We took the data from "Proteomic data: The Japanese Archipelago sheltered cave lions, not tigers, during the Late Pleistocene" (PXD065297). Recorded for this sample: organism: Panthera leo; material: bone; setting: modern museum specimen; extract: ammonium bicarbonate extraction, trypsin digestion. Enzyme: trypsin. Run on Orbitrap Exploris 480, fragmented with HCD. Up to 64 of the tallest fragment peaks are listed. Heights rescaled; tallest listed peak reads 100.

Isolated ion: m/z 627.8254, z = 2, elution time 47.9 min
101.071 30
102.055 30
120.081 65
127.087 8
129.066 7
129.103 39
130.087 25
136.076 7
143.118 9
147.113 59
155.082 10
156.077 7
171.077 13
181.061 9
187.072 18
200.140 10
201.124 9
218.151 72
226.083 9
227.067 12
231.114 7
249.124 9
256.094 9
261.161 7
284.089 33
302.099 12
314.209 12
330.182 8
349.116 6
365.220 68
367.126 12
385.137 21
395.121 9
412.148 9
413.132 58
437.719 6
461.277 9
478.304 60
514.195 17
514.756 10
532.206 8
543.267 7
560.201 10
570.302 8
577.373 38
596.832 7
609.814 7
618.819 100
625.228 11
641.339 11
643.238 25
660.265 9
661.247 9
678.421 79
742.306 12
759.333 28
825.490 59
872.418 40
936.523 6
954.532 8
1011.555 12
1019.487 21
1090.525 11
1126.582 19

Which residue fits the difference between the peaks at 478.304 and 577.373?
The separation is 99.069, consistent with valine (V) at residue mass 99.068.

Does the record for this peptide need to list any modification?
Yes. The peptide carries the following: deamidation on Q4.

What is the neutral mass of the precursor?
With 1.00728 as the proton mass, (m/z − 1.00728) × 2 = 1253.636 Da.

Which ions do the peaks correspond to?
147.11: y1 | 218.15: y2 | 365.22: y3 | 478.30: y4 | 577.37: y5 | 678.42: y6 | 825.49: y7 | 954.53: y8 | 1011.56: y9 | 1126.58: y10 | 129.10: y1-H2O | 130.09: y1-NH3 | 200.14: y2-H2O | 201.12: y2-NH3 | 461.28: y4-NH3 | 936.52: y8-H2O | 226.08: b2-H2O | 227.07: b2-NH3 | 284.09: b3-NH3 | 412.15: b4-H2O | 413.13: b4-NH3 | 560.20: b5-NH3 | 660.27: b6-H2O | 661.25: b6-NH3 | 759.33: b7-H2O | 872.42: b8-H2O | 1019.49: b9-H2O | 1090.53: b10-H2O | 101.07: a1 | 618.82: precursor-H2O^2 | 187.07: GQ[+0.9840] internal | 231.11: FT-H2O internal | 249.12: FT internal | 261.16: LF internal | 302.10: DGQ[+0.9840] internal | 314.21: TVL internal | 120.08: imm(F)

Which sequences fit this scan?
- QDGQ[+0.9840]FTVLFAK: 0.95

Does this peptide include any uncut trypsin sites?
There are none.

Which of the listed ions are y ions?
y1, y2, y3, y4, y5, y6, y7, y8, y9 and y10.

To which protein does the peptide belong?
Alpha-2-HS-glycoprotein (AHSG, A0A8C8WQ10, Panthera leo), residues 121 to 131 (other genes whose proteins hold it: 2).